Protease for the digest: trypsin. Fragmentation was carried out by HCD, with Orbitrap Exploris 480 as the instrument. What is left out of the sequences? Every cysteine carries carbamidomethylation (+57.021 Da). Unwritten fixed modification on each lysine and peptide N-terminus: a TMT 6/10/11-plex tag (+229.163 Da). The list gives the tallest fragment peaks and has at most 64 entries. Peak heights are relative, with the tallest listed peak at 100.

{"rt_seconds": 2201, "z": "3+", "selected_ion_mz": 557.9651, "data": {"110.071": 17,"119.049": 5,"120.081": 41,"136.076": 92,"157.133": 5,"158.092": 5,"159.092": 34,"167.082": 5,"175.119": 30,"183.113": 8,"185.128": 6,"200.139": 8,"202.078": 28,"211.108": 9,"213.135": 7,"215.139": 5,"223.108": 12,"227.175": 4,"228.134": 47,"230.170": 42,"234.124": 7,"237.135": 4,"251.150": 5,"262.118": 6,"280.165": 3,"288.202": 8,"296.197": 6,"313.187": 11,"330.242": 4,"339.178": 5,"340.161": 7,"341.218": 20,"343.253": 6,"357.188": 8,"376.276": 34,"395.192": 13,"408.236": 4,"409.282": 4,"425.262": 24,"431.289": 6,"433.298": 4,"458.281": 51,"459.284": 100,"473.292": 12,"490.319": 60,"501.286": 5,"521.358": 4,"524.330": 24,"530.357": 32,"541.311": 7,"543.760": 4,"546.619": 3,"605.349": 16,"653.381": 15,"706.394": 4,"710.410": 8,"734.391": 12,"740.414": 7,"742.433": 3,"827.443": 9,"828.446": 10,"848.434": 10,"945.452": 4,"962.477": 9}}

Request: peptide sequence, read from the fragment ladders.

Precursor neutral mass is 1670.873 Da (m/z 557.9651, charge state 3+).

Take water plus a proton (19.018) as the start and read the y series from the C-terminus:
y1 175.119: +156.101 = R
y2 288.202: +113.083 = L/I
y3 425.262: +137.060 = H
y4 524.330: +99.068 = V
y5 710.410: +186.080 = W
Interval from the last y ion to the full peptide (MH+): 961.47 = a gap of unknown composition

b ions read from the N-terminal end; the starting point is a proton (1.007):
b1 343.253: +342.246 = L/I with the terminal +229.16
b2 458.281: +115.028 = D
b3 605.349: +147.068 = F
b4 734.391: +129.042 = E
b5 848.434: +114.043 = N
b6 962.477: +114.043 = N

Sequence matched: IDFENNWVHLR (theoretical mass 1670.873 Da). Caveat: nothing in these steps tells L from I.

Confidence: 99%
Fragment matches: y1 175.119 | y2 288.202 | y3 425.262 | y3++ 213.135 | y4 524.330 | y5 710.410 | b1 343.253 | b2 458.281 | b3 605.349 | b4 734.391 | b5 848.434 | b6 962.477 | y1-NH3 158.092 | y3-NH3 408.236 | b6-NH3 945.452 | a4 706.394 | Imm-H 110.071 | Imm-F 120.081 | Imm-W 159.092 | intact tag 230.170